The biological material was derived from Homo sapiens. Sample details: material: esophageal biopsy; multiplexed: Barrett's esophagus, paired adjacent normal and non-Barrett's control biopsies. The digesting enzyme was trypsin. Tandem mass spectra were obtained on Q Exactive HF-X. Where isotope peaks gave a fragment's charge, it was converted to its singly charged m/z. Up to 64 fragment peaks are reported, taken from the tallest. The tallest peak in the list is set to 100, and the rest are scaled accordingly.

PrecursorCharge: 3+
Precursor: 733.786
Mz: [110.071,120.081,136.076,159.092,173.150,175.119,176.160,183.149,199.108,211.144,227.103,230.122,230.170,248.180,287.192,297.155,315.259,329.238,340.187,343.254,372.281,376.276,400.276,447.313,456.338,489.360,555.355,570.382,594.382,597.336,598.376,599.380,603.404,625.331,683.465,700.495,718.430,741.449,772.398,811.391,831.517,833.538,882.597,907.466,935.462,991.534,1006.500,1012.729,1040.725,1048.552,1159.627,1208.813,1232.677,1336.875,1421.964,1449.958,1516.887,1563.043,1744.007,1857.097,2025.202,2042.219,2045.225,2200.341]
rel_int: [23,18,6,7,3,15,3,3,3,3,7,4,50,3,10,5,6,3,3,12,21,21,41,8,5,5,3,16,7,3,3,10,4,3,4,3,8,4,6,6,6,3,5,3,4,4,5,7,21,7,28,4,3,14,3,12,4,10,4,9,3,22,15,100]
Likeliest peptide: (+229.16)-ILNLK(+229.16)PAQLLFWER
Estimated probability: 0.99
Other contenders: none in contention
Molecular formula: C100[13C]8H173N23[15N]2O23
Calculated mass: 2198.3345 Da
Matched intensity: 39%
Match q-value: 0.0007
Species: Homo sapiens
Peaks accounted for:
120.081: imm. F
159.092: imm. W
175.119: y1
230.170: intact tag
297.155: int PAQ
315.259: a1
343.254: b1
456.338: b2
570.382: b3
683.465: b4
991.534: y7
1012.729: a5
1040.725: b5
1159.627: y9
1208.813: b7
1336.875: b8
1421.964: a9
1449.958: b9
1516.887: y10
1563.043: b10
1744.007: y12
1857.097: y13